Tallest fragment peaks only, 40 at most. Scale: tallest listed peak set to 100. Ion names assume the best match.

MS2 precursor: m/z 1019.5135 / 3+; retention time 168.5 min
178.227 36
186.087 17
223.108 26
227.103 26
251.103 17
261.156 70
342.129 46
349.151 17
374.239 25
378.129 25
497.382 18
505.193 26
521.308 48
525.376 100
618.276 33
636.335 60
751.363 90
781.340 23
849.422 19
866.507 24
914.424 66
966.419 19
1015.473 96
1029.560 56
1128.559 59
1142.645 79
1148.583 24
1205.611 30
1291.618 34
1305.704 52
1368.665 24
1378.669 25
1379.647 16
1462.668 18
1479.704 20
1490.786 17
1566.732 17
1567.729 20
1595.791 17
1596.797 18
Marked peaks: y2 at 261.156, y3 at 374.239, y4 at 521.308, y5 at 636.335, y6 at 751.363, y7 at 914.424, y8 at 1015.473, y9 at 1128.559, y10 at 1291.618, y12 at 1479.704, y13 at 1566.732, b5 at 525.376, b9 at 1029.560, b10 at 1142.645, b11 at 1305.704, b13 at 1490.786, y12-NH3 at 1462.668, a5 at 497.382, internal GQ at 186.087, internal SY-CO at 223.108, internal PE at 227.103, internal SY at 251.103, internal PED at 342.129, internal YGQ at 349.151, internal N[+0.9840]DF at 378.129, internal PEDY at 505.193, internal PEDYL at 618.276, internal PEDYLY at 781.340, y13 13C at 1567.729
Sequences that fit:
- KLLGLPEDYLYGQSTSYLTYN[+0.9840]DFINK, probability 99%
PTMs: deamidation on N21; Monoisotopic mass: 3055.5066 Da; Precursor mass error: +3.9 ppm; Intensity explained: 83%; Backbone bonds with an ion: 15 of 25; Source protein: DNA topoisomerase 2-alpha (Top2a, Q01320); Measured neutral mass: 3055.519 Da; Order not fixed by the main ion series: K1-L5, P6-Y9, G12-Q13, T15-S16, N25-K26

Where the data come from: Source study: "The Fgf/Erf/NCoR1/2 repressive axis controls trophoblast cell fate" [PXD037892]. Biological source: Mus musculus. Sample conditions: strain: TSGFP trophoblast stem cell line; material: trophoblast stem cells; genotype: Tbl1x-3xFlag overexpression; treatment: PD0325901; dose: 3 µM; extract: anti-FLAG co-immunoprecipitation of nuclear extract, on-bead digest; method: Orbitrap Fusion Lumos. Digestion: trypsin. Fragmentation = HCD.